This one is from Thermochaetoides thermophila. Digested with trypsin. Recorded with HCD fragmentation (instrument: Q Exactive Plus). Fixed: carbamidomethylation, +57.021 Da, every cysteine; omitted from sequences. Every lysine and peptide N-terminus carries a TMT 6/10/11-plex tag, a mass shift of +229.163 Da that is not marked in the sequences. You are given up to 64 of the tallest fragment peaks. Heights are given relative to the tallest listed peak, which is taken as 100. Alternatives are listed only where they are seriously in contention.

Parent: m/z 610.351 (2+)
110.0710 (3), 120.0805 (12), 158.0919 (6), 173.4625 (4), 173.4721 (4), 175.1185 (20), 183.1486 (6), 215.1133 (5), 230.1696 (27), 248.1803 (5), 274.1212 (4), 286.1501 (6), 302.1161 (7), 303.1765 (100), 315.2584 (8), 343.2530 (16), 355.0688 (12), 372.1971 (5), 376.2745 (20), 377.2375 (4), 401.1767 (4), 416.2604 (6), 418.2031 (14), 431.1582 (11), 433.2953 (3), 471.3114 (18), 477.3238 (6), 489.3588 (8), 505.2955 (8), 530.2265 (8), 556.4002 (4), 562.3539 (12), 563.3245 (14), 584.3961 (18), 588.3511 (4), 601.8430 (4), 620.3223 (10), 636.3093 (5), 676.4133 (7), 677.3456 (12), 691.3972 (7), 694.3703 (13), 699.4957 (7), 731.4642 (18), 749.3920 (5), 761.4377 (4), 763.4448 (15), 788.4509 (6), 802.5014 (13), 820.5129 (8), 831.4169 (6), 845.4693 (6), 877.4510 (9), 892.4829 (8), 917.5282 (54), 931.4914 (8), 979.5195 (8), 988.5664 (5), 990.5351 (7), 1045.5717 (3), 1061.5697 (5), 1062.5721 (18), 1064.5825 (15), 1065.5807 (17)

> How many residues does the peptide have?
Length: 9 residues.

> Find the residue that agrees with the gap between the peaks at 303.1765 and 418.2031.
Delta = 115.0266; match: asparagine (N) with deamidation (residue mass 115.0269).

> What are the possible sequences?
  LQLFAN[Deamidated]AGR 99%

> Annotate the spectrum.
175.1185 [y1], 303.1765 [y3], 418.2031 [y4], 636.3093 [y6], 749.3920 [y7], 877.4510 [y8], 343.2530 [b1], 471.3114 [b2], 584.3961 [b3], 731.4642 [b4], 802.5014 [b5], 917.5282 [b6], 988.5664 [b7], 158.0919 [y1-NH3], 215.1133 [y2-NH3], 286.1501 [y3-NH3], 401.1767 [y4-NH3], 315.2584 [a1], 556.4002 [a3], 601.8430 [precursor-NH3++], 120.0805 [immonium F], 230.1696 [tag ion]

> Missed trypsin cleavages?
The peptide contains none.

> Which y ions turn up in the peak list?
y1, y3, y4, y6, y7 and y8.

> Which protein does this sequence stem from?
Putative mitochondrial outer membrane beta-barrel protein (CTHT_0046540, G0S9N6, Chaetomium thermophilum), residues 414 to 422.